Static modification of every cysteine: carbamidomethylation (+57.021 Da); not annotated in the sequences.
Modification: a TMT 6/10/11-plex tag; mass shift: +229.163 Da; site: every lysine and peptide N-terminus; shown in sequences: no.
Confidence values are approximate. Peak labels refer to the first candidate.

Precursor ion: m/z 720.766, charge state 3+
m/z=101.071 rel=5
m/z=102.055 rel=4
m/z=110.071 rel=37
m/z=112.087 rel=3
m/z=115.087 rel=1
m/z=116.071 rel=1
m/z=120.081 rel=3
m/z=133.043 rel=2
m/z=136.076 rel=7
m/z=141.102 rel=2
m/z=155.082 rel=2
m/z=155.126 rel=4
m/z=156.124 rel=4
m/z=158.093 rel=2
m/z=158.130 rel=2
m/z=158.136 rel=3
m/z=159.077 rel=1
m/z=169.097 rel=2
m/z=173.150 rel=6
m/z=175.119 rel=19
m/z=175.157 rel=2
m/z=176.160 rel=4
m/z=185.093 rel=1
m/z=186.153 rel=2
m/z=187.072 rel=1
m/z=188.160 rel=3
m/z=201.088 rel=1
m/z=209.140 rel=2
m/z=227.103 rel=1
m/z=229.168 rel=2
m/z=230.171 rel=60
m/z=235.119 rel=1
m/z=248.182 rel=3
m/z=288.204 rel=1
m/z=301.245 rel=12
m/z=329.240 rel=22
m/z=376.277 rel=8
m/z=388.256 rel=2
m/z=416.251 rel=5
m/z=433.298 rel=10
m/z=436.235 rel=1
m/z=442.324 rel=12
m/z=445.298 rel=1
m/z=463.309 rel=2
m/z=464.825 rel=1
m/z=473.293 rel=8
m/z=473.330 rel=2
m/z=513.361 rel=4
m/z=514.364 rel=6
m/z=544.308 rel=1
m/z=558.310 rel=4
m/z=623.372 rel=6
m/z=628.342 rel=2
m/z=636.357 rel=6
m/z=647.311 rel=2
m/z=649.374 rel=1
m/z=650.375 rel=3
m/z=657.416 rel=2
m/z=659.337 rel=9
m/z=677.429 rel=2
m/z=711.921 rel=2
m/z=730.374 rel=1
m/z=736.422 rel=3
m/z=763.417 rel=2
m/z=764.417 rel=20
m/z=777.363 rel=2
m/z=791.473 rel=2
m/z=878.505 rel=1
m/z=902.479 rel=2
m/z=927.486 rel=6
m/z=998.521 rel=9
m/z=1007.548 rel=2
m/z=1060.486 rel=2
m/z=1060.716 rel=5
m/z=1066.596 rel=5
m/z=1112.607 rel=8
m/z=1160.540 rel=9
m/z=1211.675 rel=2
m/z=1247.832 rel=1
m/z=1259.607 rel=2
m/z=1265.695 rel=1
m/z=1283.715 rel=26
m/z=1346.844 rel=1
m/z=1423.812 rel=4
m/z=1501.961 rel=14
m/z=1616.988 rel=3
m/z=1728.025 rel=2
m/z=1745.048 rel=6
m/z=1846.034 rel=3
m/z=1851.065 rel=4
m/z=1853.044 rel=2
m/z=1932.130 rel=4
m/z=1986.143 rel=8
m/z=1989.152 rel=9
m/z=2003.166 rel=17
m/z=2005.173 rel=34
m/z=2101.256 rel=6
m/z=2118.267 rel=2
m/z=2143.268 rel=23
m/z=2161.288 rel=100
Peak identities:
  101.07 immonium Q
  112.09 immonium R-NH3
  158.09 y1-NH3
  175.12 y1
  230.17 cleaved tag
  388.26 a1
  416.25 b1
  514.36 y2-H2O
  544.31 b2
  659.34 b3
  730.37 b4
  1501.96 y9
  1616.99 y10
  1728.03 y11-NH3
  1745.05 y11
Possible sequences:
  WQDAQATLQKKR: 90%
Modifications: only the fixed ones
Theoretical neutral mass: 2159.2784 Da
Bonds covered: 5 of 11
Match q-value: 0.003

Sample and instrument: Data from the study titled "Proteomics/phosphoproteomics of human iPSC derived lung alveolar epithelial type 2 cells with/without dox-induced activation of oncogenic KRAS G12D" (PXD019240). Origin (species): Homo sapiens. Experimental condition: strain: iPSC line with NKX2-1 GFP and SFTPC tdTomato reporters; material: iPSC-derived alveolar epithelial type 2 cells; genotype: doxycycline-inducible KRAS G12D in AAVS1; extract: whole proteome; tmt mix: doxycycline vs vehicle. Proteolysis was carried out with trypsin. The instrument was Q Exactive HF-X. Note that fragments of known charge are reported as if singly charged.